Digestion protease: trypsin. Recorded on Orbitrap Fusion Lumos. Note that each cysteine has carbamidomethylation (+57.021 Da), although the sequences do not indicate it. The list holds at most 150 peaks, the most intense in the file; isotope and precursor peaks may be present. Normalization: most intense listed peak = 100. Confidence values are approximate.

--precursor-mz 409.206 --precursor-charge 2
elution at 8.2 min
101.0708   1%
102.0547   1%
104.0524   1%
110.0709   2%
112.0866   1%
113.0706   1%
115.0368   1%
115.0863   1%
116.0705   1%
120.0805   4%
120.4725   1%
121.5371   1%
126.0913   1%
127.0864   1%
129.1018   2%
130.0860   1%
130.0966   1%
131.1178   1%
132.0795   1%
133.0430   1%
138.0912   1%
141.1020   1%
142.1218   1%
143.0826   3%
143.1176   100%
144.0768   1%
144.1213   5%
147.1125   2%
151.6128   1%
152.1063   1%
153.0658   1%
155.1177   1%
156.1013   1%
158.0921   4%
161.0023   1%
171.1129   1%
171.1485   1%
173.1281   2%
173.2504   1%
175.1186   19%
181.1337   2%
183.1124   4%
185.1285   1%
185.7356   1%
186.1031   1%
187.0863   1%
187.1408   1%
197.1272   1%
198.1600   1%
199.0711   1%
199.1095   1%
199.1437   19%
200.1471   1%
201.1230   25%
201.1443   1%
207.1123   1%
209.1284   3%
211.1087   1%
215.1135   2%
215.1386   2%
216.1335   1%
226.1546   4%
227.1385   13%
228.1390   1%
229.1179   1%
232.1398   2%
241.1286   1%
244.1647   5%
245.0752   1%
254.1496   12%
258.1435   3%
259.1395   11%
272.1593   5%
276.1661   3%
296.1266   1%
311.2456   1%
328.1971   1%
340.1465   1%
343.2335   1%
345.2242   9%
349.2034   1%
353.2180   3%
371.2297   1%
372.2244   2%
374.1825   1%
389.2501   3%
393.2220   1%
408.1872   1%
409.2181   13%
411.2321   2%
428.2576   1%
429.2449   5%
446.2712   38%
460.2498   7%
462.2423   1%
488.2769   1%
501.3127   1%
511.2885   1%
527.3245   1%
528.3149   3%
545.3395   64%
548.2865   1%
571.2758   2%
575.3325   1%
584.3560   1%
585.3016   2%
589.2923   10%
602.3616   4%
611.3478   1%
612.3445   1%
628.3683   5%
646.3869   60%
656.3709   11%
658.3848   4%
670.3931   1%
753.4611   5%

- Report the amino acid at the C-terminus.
  R, that is, arginine.

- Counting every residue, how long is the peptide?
  Peptide length = 7 residues.

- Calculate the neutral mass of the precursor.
  Applying (m/z − 1.00728) × 2 yields 816.397 Da.

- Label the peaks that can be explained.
  m/z 102.0547: imm E
m/z 112.0866: imm R-NH3
m/z 158.0921: y1-NH3
m/z 175.1186: y1
m/z 201.1230: a2
m/z 211.1087: b2-H2O
m/z 215.1135: y2-NH3
m/z 229.1179: b2
m/z 232.1398: y2
m/z 328.1971: y3-NH3
m/z 340.1465: b3-H2O
m/z 345.2242: y3
m/z 460.2498: y4
m/z 589.2923: y5

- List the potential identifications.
  - DLEDLGR (prob. 95%)

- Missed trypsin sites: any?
  It has none.

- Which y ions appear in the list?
  y1, y2, y3, y4 and y5.